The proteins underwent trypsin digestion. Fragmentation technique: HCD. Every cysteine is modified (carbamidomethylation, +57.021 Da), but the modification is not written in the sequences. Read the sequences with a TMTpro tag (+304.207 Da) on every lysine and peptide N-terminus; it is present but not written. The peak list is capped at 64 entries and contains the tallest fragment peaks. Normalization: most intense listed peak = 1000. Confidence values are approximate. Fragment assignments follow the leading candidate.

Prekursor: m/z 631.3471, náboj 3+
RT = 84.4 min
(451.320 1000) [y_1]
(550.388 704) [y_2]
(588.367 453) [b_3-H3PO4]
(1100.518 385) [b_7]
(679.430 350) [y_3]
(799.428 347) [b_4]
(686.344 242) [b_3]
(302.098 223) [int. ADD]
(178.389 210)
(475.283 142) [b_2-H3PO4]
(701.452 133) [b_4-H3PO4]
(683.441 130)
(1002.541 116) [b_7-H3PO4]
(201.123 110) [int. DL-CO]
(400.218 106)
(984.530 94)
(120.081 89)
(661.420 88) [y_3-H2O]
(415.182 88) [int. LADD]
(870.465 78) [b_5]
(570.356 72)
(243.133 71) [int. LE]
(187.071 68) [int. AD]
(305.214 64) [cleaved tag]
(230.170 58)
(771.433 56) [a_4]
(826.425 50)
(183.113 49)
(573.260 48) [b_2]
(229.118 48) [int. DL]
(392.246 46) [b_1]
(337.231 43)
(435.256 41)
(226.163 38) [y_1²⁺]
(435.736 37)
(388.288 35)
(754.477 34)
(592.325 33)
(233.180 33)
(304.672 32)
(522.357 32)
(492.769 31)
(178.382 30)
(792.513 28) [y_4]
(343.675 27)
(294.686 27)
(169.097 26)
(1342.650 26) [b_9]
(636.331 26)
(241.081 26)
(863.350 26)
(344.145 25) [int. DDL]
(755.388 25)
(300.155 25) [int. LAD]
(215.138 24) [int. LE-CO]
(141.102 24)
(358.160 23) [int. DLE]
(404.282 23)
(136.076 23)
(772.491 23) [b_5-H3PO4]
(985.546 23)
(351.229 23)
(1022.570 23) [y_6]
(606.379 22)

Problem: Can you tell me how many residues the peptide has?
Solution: It contains 11 residues.

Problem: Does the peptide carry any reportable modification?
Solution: Yes. On the peptide: phosphorylation on T2.

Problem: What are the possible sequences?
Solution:
* ST(+79.97)LLADDLEVK (95%)

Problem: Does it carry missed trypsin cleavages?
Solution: Missed sites: 0.